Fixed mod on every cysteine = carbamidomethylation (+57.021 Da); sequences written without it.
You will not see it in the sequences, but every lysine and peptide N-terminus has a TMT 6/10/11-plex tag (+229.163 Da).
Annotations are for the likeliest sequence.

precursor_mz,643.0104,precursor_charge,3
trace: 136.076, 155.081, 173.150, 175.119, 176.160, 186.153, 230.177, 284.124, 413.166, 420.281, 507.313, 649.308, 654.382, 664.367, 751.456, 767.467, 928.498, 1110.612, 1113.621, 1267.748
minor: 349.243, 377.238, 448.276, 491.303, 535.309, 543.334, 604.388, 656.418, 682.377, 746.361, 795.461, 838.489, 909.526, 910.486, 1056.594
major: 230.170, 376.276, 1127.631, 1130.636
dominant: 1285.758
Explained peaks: 175.119 y1 +R | 649.308 y6 | 746.361 y7 +P | 543.334 b3 +ALE | 656.418 b4 +I | 230.170 whole tag
Call: ALEIPGEELPGVCSAR
Est. probability: 90%
Formula: C80[13C]4H140N21[15N]O27S
Calculated monoisotopic mass: 1926.0084 Da
Error: +0.5 ppm
Intensity explained: 15%
Bond coverage: 5 of 15
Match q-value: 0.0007
Protein's organism: Homo sapiens
Order not fixed by the main ion series: A1-E3, P5-L9, G11-A15

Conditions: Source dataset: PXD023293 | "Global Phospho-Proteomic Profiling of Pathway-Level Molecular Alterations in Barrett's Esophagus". Origin (species): Homo sapiens. Recorded for this sample: material: esophageal biopsy; multiplexed: Barrett's esophagus, paired adjacent normal and non-Barrett's control biopsies. Digestion enzyme: trypsin. Instrument = Q Exactive HF-X. Where isotope peaks gave a fragment's charge, it was converted to its singly charged m/z.